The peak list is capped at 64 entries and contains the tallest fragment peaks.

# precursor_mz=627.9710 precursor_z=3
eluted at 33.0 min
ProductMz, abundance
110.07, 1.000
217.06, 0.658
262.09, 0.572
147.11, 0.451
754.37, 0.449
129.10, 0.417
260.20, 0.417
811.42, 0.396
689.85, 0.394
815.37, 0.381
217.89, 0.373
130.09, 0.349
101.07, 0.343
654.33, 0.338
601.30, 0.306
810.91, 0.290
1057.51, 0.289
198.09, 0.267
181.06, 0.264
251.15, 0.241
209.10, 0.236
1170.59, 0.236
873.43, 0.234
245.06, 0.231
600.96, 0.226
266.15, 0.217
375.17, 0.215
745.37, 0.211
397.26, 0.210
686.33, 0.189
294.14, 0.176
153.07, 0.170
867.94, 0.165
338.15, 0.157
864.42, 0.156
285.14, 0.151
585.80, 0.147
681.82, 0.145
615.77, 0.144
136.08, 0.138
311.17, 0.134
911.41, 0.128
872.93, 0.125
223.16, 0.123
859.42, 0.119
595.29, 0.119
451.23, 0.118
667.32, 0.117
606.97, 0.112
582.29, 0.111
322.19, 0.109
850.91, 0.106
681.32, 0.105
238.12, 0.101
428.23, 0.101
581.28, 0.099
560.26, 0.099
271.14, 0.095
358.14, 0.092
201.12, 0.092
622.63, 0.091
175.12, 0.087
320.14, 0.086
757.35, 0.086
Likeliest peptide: M[+15.9949]NLEAHLK[+114.0429]EC[+57.0215]EHIK [0.99]
Modifications: oxidation on M1, a diglycine remnant of ubiquitin on K8 and carbamidomethylation on C10
Explained intensity: 62%
Cleavages seen: 12 of 13
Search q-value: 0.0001
Order taken from the database: C10-E11
What each peak is:
ion	m/z
imm(H)	110.07
b2+	262.09
y1+	147.11
y11++	754.37
y1-H2O+	129.10
y2+	260.20
y12++ iso1	811.42
y10++	689.85
y6+	815.37
y1-NH3+	130.09
y9++	654.33
y12++	810.91
y7+	1057.51
b2-CH4SO+	198.09
int HL	251.15
int AH	209.10
y8+	1170.59
b2-NH3+	245.06
b3+	375.17
y11-H2O++	745.37
y3+	397.26
y5+	686.33
y13++	867.94
int EAH	338.15
y8++	585.80
b3-CH4SO+	311.17
int HL-CO	223.16
y13-NH3++	859.42
int LEAH	451.23
int AHL	322.19
b3-NH3+	358.14
int EAH-H2O	320.14

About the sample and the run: The biological material was derived from Homo sapiens. Sample details: strain: U2OS; material: cells; treatment: MG132 (proteasome inhibitor); dose: 10 µM; time: 4 h; medium: DMEM with 10% fetal bovine serum; extract: diGly (K-ε-GG) antibody enrichment; fraction: pool P2. The peptides come from proteins digested with trypsin. Run on Q Exactive, fragmented with HCD.